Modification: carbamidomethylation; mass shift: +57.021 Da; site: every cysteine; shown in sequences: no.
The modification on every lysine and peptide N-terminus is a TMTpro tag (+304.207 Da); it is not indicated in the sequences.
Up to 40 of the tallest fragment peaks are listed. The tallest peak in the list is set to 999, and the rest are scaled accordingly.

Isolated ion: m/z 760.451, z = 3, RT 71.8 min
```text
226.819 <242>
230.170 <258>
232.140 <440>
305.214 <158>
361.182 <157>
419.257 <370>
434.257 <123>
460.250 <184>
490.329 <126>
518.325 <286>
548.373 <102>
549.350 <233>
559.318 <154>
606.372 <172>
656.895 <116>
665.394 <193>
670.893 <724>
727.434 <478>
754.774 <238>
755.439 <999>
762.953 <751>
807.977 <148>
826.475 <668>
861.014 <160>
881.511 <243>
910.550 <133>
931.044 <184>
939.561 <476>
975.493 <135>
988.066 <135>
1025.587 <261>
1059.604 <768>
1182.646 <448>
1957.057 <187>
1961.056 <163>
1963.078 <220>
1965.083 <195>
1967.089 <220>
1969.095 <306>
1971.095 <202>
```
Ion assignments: [(232.140, "y2"), (305.214, "intact tag"), (361.182, "y3"), (419.257, "b1"), (460.250, "y4"), (490.329, "a2"), (518.325, "b2"), (549.350, "b4^2+"), (559.318, "y5"), (606.372, "b5^2+"), (665.394, "b3"), (670.893, "b6^2+"), (727.434, "b7^2+"), (754.774, "parent-NH3^3+"), (755.439, "y7"), (762.953, "b8^2+"), (807.977, "y12^2+"), (826.475, "y8"), (861.014, "b10^2+"), (881.511, "y13^2+"), (910.550, "b11^2+"), (931.044, "y14^2+"), (939.561, "y9"), (1182.646, "y11")]
Candidates, best first:
1. NVFKNEIAPVVVEGR (prob. 99%)
Modifications: only the fixed ones
Elemental formula: C91[13C]14H173N23[15N]4O28
Share of listed intensity explained: 69%
Backbone bonds with an ion: 12 of 14
Protein match: Probable acetyl-CoA acetyltransferase (Bd2095, Q6MLB9)
Position in protein: 193-207
Precursor neutral mass: 2278.331 Da

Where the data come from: Sample origin: Bdellovibrio bacteriovorus HD100. Recorded for this sample: strain: HD100 and K-12 MG1655; material: cell pellet; genotype: wild type; medium: Ca/HEPES buffer. Peptides were generated by digestion with trypsin. Spectrometer: Orbitrap Fusion Lumos.